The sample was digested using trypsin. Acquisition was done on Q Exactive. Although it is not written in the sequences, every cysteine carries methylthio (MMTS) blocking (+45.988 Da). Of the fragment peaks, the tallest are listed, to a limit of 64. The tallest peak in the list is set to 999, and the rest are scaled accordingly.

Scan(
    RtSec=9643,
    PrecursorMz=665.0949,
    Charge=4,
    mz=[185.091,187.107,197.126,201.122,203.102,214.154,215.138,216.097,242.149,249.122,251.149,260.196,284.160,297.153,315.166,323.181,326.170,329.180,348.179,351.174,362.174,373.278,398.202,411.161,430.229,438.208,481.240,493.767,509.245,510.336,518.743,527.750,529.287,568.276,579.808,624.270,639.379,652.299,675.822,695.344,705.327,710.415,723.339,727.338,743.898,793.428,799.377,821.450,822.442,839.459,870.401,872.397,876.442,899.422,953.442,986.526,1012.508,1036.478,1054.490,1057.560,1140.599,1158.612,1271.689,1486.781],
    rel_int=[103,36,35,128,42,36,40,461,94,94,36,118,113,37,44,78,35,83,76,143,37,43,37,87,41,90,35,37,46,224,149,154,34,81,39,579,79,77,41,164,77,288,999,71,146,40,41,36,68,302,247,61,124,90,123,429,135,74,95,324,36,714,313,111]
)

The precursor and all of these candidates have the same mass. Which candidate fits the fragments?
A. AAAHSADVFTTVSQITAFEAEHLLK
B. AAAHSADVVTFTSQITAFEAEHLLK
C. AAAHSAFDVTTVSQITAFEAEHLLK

Candidate A. Matched b and y ion counts: 23 for A, 21 for B and 20 for C.

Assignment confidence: very strong, 99%
Assignments: 185.09 [TT-H2O internal] | 187.11 [VS internal] | 197.13 [IT-H2O internal] | 201.12 [TV internal] | 203.10 [TT internal] | 214.15 [QI-CO internal] | 215.14 [IT internal] | 216.10 [SQ internal] | 242.15 [QI internal] | 249.12 [FT internal] | 251.15 [HL internal] | 260.20 [y2] | 297.15 [VSQ-H2O internal] | 315.17 [VSQ internal] | 323.18 [a4] | 329.18 [SQI internal] | 351.17 [b4] | 362.17 [b8²⁺] | 373.28 [y3] | 411.16 [HSAD internal] | 430.23 [SQIT internal] | 438.21 [b5] | 493.77 [y8²⁺] | 509.25 [b6] | 510.34 [y4] | 527.75 [b11-H2O²⁺] | 529.29 [y9²⁺] | 579.81 [y10²⁺] | 624.27 [b7] | 639.38 [y5] | 695.34 [a8] | 705.33 [b8-H2O] | 710.42 [y6] | 723.34 [b8] | 743.90 [y13²⁺] | 793.43 [y14²⁺] | 821.45 [y7-H2O] | 839.46 [y7] | 870.40 [b9] | 953.44 [b10-H2O] | 986.53 [y8] | 1054.49 [b11-H2O] | 1057.56 [y9] | 1140.60 [y10-H2O] | 1158.61 [y10] | 1271.69 [y11] | 1486.78 [y13]